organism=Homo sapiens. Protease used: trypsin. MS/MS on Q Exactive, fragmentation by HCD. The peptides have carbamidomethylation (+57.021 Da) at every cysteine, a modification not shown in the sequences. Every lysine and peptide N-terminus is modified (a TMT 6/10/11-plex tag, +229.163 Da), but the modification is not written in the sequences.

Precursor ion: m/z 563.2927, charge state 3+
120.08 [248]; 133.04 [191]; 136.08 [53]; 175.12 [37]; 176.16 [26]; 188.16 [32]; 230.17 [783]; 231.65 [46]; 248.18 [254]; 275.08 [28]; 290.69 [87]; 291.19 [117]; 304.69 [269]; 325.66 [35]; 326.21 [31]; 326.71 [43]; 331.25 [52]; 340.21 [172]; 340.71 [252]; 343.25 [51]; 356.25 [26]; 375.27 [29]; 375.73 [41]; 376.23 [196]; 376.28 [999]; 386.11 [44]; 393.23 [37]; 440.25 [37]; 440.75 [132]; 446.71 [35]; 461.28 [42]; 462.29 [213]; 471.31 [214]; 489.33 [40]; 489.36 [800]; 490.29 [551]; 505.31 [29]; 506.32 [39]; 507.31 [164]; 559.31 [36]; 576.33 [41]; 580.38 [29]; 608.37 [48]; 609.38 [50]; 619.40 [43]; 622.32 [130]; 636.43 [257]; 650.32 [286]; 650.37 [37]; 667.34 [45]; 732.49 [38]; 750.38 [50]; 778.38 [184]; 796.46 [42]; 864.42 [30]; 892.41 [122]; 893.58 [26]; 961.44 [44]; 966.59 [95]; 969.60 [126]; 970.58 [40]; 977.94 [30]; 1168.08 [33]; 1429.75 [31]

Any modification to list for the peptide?
No modification to report.

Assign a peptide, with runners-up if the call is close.
PYCQNCFLK
ID confidence: 0.99

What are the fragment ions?
120.08 → F immonium
133.04 → C(cam) immonium
136.08 → Y immonium
230.17 → whole tag
275.08 → internal-NC
376.28 → y1
462.29 → a2
489.36 → y2
490.29 → b2
619.40 → y3-NH3
622.32 → a3
636.43 → y3
650.32 → b3
750.38 → a4
778.38 → b4
796.46 → y4
864.42 → a5
892.41 → b5

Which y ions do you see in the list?
y1, y2, y3 and y4.

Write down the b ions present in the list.
b2, b3, b4 and b5.